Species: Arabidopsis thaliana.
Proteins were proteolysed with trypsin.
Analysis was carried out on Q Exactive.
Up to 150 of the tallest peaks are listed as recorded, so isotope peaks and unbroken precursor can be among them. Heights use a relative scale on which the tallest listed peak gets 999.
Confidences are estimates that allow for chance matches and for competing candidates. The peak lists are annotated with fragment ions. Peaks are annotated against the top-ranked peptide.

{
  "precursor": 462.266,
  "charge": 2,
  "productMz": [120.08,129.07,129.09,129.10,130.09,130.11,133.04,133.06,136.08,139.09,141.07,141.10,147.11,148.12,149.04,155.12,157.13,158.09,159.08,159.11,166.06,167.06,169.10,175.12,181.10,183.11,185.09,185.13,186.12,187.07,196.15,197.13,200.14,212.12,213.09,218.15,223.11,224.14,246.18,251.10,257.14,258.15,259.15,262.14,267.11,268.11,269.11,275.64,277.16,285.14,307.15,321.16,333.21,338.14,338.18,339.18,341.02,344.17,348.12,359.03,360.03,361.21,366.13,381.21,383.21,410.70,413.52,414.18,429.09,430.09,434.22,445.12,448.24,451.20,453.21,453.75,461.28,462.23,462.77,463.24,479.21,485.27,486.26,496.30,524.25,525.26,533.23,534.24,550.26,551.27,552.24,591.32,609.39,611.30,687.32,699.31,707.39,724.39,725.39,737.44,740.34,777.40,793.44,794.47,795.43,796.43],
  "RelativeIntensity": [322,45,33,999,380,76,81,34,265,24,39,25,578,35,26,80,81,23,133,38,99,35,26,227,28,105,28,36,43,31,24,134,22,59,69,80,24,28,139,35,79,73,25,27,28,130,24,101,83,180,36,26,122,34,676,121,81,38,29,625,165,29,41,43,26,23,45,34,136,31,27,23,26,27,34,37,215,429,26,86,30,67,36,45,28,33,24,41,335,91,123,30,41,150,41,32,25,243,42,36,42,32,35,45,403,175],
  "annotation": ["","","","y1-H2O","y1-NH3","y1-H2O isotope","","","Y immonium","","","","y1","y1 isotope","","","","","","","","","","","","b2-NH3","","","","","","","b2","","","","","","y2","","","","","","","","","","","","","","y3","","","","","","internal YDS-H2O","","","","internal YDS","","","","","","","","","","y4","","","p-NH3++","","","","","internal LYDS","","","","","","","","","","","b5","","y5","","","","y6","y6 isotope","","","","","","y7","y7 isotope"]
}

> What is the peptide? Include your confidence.
KALYDSVK
Estimated probability: 0.99

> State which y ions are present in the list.
y1, y2, y3, y4, y5, y6 and y7.

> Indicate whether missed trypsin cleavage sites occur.
Missed cleavage count: 1; located after K1.

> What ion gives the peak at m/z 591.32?
That peak, m/z 591.32, is b5: the first 5 residues (KALYD), charge 1+.